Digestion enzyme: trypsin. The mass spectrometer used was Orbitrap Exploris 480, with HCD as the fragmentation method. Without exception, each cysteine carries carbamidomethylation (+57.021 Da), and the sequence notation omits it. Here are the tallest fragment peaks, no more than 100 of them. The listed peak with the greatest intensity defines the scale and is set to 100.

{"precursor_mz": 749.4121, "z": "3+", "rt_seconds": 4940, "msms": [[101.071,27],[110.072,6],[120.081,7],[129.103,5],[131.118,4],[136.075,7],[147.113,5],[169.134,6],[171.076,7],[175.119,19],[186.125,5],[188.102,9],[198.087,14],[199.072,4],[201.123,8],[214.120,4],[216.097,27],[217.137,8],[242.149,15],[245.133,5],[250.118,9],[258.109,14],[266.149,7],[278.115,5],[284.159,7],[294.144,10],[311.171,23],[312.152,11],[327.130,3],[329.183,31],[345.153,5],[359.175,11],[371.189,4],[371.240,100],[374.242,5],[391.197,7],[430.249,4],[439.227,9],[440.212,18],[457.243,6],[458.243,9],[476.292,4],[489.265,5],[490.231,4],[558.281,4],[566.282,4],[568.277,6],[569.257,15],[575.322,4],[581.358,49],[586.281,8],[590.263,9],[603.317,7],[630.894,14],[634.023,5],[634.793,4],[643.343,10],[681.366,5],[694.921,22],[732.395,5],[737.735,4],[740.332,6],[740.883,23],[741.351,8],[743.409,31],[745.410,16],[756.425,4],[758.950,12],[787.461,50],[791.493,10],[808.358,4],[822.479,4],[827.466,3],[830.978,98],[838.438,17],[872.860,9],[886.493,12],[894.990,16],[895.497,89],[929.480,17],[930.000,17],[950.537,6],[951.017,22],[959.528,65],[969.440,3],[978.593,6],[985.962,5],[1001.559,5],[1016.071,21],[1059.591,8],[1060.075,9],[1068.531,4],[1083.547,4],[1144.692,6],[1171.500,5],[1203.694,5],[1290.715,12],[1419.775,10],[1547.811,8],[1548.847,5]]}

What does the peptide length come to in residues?
Length: 20 residues.

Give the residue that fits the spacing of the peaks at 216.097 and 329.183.
Here the gap is 113.086, a match for leucine or isoleucine (L/I) with its residue mass of 113.084.

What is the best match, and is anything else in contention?
QSIQESGQQVPILVRPDPVR (0.99)

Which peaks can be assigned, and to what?
371.240  y3
830.978  y15^2
895.497  y16^2
959.528  y17^2
787.461  y14^2
581.358  y10^2
329.183  b3
743.409  p-H2O^3
216.097  b2
101.071  a1
311.171  b3-H2O
694.921  y12^2
951.017  y17-NH3^2
1016.071  y18^2
175.119  y1
440.212  b4-NH3
242.149  internal IQ
569.257  b5-NH3
258.109  internal QE
630.894  y11^2
198.087  b2-H2O
886.493  y16-H2O^2
758.950  y13^2
312.152  b3-NH3
439.227  b4-H2O
188.102  a2
1059.591  y19^2
586.281  b5
201.123  internal SI
1144.692  y10-NH3
568.277  b5-H2O
457.243  b4
186.125  y3^2
199.072  b2-NH3
476.292  y8^2
371.189  internal IQE

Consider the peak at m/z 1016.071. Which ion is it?
That peak, m/z 1016.071, is y18^2: the last 18 residues (IQESGQQVPILVRPDPVR), charge 2+.